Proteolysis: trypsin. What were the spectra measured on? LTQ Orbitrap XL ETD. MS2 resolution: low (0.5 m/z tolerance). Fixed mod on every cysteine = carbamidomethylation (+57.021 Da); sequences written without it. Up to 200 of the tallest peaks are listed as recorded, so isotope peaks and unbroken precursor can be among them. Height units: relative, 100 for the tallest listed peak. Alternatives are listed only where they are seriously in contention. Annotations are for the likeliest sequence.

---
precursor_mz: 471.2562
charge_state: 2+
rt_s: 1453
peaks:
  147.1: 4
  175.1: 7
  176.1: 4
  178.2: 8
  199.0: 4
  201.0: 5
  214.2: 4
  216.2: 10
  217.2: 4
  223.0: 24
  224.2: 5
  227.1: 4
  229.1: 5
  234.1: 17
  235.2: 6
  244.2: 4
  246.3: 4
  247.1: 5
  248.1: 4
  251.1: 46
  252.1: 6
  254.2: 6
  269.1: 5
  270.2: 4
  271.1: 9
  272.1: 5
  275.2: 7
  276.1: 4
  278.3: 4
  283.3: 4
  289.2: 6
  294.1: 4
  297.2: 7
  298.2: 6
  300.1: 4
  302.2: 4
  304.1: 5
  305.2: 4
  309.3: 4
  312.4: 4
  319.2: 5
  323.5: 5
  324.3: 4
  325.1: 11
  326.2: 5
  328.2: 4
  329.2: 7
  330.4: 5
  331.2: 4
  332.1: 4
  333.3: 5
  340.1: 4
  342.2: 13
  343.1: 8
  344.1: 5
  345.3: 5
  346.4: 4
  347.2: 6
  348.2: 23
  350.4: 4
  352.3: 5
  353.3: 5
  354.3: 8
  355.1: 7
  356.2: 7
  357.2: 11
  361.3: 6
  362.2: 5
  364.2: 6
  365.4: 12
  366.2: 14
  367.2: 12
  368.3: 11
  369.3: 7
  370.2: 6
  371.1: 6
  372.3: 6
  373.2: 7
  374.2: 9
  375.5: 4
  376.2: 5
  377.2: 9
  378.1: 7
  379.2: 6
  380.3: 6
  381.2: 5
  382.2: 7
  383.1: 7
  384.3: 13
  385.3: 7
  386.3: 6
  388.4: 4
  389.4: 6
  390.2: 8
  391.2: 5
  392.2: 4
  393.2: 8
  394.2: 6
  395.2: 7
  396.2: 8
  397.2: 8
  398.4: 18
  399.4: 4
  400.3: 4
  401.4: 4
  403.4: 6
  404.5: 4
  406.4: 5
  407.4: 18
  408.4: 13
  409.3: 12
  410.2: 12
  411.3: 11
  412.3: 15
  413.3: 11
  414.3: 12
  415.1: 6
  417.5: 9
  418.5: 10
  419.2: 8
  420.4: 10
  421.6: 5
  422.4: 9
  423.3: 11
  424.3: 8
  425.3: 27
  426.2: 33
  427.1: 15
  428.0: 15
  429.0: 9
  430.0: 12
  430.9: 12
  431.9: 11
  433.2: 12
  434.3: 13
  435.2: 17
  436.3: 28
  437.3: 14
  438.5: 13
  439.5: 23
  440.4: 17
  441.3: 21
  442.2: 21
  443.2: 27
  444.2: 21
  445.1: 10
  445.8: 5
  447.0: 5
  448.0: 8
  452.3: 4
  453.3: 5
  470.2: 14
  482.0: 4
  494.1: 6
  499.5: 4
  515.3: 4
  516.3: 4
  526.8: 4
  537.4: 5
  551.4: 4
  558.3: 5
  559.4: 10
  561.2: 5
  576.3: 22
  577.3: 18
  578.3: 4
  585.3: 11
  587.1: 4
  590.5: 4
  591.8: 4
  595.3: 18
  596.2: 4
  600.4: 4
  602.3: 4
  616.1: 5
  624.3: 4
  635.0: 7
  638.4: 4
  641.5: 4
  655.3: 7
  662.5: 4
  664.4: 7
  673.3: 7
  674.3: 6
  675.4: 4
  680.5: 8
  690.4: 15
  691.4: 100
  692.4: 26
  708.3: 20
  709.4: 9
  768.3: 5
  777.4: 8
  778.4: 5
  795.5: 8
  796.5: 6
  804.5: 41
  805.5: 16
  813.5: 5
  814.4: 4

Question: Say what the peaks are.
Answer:
147.1: y1 +K
234.1: y2 +S
347.2: y3 +L
576.3: y5 +QT
691.4: y6 +D
804.5: y7 +L
251.1: b2 +HL
366.2: b3 +D
595.3: b5 +QT
708.3: b6 +L
795.5: b7 +S
348.2: b3-H2O
690.4: b6-H2O
777.4: b7-H2O
596.2: b5 isotope
692.4: y6 isotope
709.4: b6 isotope
805.5: y7 isotope

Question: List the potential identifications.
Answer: HLDQTLSK
Certainty: 0.99
Could also be: n/a

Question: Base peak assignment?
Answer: The ion observed at m/z 691.4 is y6. It represents the last 6 residues (DQTLSK), charge 1+.

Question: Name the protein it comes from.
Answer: Uncharacterized protein (TCDM_05355, V5BJ36), residues 354 to 361.

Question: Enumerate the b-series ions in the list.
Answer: b2, b3, b5, b6 and b7.

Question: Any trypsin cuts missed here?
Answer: None.